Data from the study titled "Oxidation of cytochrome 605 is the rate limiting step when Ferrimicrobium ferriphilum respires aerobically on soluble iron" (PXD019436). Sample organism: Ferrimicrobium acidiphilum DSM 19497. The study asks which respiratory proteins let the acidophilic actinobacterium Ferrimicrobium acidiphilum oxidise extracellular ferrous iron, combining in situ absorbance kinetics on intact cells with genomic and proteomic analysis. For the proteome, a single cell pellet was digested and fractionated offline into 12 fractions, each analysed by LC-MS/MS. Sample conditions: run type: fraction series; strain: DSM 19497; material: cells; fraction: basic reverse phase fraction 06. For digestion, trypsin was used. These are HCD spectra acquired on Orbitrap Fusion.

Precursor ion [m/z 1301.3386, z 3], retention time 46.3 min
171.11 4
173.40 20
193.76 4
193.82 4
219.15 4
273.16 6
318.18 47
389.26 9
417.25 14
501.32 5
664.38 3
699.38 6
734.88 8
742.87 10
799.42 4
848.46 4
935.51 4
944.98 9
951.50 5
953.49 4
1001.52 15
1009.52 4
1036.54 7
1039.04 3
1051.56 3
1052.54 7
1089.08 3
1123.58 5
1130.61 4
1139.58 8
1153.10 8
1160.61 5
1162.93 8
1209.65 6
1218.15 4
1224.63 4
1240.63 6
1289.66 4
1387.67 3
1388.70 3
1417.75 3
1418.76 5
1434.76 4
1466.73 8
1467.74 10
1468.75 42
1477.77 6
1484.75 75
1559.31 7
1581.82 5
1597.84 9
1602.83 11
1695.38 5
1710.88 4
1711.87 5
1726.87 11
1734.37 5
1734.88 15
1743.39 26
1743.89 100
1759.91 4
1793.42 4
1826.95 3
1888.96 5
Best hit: AVFVPNASYSGPVKPSLSQFVELP[Oxidation]FTSTSAEFNVLR
Probability: 0.35
Lower-ranked matches: anything else 0.65
Neutral mass: 3900.994 Da
Ions assigned: 171.11: b2; 318.18: b3; 389.26: a4; 417.25: b4; 501.32: y4; 699.38: b7; 742.87: y13^2+; 799.42: y14^2+; 848.46: y7; 935.51: y8; 1036.54: y9; 1039.04: b20^2+; 1123.58: y10; 1153.10: b22^2+; 1209.65: b23^2+; 1224.63: y11; 1289.66: b13; 1417.75: b14; 1466.73: y13-H2O; 1467.74: y13-NH3; 1468.75: y27-NH3^2+; 1484.75: y13; 1597.84: y14; 1726.87: y15; 1734.37: y32-H2O^2+; 1734.88: y32-NH3^2+; 1743.39: y32^2+; 1743.89: y32^2+ 13C